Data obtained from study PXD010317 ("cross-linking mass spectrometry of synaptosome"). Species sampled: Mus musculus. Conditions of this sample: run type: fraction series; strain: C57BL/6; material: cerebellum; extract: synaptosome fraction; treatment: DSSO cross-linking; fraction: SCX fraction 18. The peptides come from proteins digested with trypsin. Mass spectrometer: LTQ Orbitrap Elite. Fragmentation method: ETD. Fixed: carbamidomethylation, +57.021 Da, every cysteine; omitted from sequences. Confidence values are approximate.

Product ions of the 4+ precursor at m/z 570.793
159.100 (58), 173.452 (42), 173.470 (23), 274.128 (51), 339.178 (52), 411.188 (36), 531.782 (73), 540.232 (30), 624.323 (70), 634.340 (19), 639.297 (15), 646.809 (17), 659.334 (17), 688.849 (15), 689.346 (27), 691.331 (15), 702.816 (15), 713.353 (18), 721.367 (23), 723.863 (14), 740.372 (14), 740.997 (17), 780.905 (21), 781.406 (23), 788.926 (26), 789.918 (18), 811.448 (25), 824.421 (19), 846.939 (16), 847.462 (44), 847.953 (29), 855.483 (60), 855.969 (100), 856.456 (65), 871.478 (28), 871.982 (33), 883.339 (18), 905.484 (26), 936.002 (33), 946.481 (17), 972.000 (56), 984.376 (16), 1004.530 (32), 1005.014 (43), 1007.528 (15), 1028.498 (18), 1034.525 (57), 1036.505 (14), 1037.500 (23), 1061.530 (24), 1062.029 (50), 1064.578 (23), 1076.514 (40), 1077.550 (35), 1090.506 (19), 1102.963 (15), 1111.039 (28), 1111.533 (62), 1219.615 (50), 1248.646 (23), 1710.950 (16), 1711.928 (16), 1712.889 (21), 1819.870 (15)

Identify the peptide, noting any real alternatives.
(+42.01)-AHATPPSALEQGGPIRVEHDR - 99%

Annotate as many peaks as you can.
  159.10 z1
  274.13 z2
  339.18 c3
  411.19 z3
  531.78 z9++
  540.23 z4
  624.32 z11++
  634.34 c6
  639.30 z5
  688.85 z12++
  721.37 c7
  780.91 z14++
  781.41 z14++ M+1
  824.42 z15++
  871.48 c17++
  871.98 c17++ M+1
  905.48 c9
  936.00 c18++
  972.00 z18++
  1004.53 c19++
  1007.53 z19++
  1034.53 c10
  1062.03 c20++
  1219.62 c12
  1248.65 z11+H